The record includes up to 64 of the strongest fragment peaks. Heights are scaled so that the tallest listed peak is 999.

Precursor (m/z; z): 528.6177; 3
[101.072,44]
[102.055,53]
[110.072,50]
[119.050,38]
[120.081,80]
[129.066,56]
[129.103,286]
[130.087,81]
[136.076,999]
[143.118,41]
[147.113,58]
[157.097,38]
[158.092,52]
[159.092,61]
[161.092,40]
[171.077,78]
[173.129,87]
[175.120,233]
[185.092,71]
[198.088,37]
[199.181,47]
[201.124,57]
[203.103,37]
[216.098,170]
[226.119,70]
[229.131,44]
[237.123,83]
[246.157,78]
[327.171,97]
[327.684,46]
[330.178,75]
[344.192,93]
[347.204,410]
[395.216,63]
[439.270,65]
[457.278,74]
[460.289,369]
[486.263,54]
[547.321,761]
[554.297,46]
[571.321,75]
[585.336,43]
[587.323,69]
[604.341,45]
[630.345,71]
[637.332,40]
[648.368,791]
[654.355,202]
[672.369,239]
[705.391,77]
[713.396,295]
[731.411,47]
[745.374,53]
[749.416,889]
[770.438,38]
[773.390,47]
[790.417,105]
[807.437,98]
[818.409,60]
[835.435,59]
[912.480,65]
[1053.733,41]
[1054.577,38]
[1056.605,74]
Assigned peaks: 175.120 y1 +R, 246.157 y2 +A, 347.204 y3 +T, 460.289 y4 +I, 547.321 y5 +S, 648.368 y6 +T, 749.416 y7 +T, 912.480 y8 +Y, 216.098 b2 +TN, 344.192 b3 +K, 457.278 b4 +L, 571.321 b5 +N, 672.369 b6 +T, 835.435 b7 +Y, 158.092 y1-NH3, 229.131 y2-NH3, 330.178 y3-NH3, 731.411 y7-H2O, 198.088 b2-H2O, 439.270 b4-H2O, 554.297 b5-NH3, 654.355 b6-H2O, 327.684 b6-H2O^2, 818.409 b7-NH3, 807.437 a7, 173.129 int(SI-CO), 185.092 int(TT-H2O), 201.124 int(SI), 203.103 int(TT), 136.076 Imm-Y
First choice: TNKLNTYTTSITAR (0.99)
Calculated monoisotopic mass: 1582.8315 Da
Backbone bonds with an ion: 12 of 13
Source protein: Voltage-dependent anion-selective channel (25N14.5, Q586M2)
Position in protein: 176-189
Observed mass: 1582.831 Da
Residues whose order the peaks leave open: T1-N2

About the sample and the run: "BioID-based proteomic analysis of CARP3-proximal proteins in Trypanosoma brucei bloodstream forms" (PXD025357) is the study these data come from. The sample was sourced from Trypanosoma brucei. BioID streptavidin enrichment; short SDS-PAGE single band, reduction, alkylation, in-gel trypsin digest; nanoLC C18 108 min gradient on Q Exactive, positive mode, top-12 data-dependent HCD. Experimental condition: material: cells; time: bloodstream form. Peptides were generated by digestion with trypsin. The instrument was Q Exactive. Processing: isotope clusters collapsed and converted to charge 1; other peaks left as measured.